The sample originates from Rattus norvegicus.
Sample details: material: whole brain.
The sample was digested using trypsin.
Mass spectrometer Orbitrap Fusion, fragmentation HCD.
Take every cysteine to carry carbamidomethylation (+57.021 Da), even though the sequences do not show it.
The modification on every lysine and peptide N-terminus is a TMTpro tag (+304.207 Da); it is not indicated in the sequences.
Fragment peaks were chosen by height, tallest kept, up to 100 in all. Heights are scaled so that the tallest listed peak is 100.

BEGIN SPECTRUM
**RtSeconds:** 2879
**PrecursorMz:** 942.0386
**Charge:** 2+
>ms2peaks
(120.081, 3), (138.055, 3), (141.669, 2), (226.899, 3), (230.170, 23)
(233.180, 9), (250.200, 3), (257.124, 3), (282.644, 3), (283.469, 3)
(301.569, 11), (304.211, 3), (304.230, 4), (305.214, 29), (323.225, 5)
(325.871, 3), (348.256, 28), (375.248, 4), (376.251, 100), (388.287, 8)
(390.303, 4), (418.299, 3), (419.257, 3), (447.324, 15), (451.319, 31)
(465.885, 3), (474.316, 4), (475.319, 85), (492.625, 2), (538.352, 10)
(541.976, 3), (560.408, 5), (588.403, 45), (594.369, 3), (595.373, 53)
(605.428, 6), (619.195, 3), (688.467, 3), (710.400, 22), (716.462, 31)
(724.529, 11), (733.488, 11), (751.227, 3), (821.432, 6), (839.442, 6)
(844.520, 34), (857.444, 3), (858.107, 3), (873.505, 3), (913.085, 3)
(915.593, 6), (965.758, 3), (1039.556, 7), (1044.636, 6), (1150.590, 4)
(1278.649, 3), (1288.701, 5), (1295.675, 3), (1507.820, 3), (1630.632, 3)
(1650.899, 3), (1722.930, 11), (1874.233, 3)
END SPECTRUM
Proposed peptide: AVLQQVTEDGSK
Match confidence: almost certain, 99%
Other possibilities: nothing close
PTMs: only the fixed ones
Calculated monoisotopic mass: 1882.0657 Da
Matched intensity: 74%
Cleavages seen: 10 of 11
Fragment ions: internal-QQ at 257.12, cleaved tag at 305.21, a1 at 348.26, b1 at 376.25, a2 at 447.32, y1 at 451.32, b2 at 475.32, y2 at 538.35, a3 at 560.41, b3 at 588.40, y3 at 595.37, a4 at 688.47, y4 at 710.40, b4 at 716.46, y5-H2O at 821.43, y5 at 839.44, b5 at 844.52, y7 at 1039.56, b7 at 1044.64, y8-NH3 at 1150.59, y9-NH3 at 1278.65, b9 at 1288.70, y9 at 1295.68, y11 at 1507.82